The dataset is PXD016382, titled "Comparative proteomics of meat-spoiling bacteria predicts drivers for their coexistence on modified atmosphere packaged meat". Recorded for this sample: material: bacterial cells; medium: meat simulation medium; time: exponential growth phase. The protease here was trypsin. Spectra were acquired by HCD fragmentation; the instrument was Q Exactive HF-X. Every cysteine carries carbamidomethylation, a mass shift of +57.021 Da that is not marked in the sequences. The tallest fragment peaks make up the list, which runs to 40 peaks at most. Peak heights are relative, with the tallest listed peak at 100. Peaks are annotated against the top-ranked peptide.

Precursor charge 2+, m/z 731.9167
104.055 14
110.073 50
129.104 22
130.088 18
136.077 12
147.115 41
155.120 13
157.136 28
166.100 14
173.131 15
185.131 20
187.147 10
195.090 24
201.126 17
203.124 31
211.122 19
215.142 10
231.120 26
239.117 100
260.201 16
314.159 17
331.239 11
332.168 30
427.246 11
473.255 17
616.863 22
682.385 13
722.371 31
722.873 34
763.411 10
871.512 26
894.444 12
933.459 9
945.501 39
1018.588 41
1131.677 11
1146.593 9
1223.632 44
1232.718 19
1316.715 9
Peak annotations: 104.055 = imm. M | 129.104 = y_1-H2O | 130.088 = y_1-NH3 | 147.115 = y_1 | 203.124 = a_2 | 231.120 = b_2 | 260.201 = y_2 | 314.159 = b_3-H2O | 331.239 = y_3 | 332.168 = b_3 | 427.246 = b_4-H2O | 616.863 = y_11(2+) | 682.385 = y_12(2+) | 871.512 = y_8 | 1018.588 = y_9 | 1131.677 = y_10 | 1232.718 = y_11 | 1316.715 = b_12
Candidates, best first:
* VMTIFGTRPEAIK | firm
Formula: C66H111N17O18S
Intensity explained: 41%
Backbone bonds with an ion: 8 of 12
Precursor neutral mass: 1461.819 Da